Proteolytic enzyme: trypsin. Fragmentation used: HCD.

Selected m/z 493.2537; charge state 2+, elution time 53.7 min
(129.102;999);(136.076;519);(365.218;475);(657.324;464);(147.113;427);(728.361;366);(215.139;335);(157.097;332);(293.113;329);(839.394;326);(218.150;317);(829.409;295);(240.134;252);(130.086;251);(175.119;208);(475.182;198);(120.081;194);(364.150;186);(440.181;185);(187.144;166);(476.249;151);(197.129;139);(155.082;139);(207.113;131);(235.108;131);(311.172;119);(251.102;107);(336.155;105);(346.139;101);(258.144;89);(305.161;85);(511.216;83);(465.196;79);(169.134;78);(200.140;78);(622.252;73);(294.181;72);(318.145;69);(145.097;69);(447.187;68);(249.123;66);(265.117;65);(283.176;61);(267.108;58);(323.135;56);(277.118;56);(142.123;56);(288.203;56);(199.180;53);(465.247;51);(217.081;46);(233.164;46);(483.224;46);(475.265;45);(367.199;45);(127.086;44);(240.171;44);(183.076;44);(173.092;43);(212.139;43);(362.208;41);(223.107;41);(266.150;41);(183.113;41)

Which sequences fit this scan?
[Carbamyl]-LTAYEFAK
Assignment confidence: high

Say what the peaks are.
immonium F (120.08), a1 (129.10), y1-NH3 (130.09), immonium Y (136.08), int TA-CO (145.10), y1 (147.11), int TA-H2O (155.08), b1 (157.10), int TA (173.09), y2-H2O (200.14), int AY-CO (207.11), y2 (218.15), int AY (235.11), b2-H2O (240.13), int EF-CO (249.12), b2 (258.14), int YE-CO (265.12), int EF (277.12), int YE (293.11), b3-H2O (311.17), int TAY-H2O (318.15), int TAY (336.16), int AYE-H2O (346.14), int AYE (364.15), y3 (365.22), int YEF (440.18), int TAYE (465.20), y4-H2O (476.25), int AYEF (511.22), y5 (657.32), y6 (728.36), y7 (829.41), b7 (839.39)

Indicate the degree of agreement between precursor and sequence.
Error in ppm: +1.2 (calculated m/z 493.2531).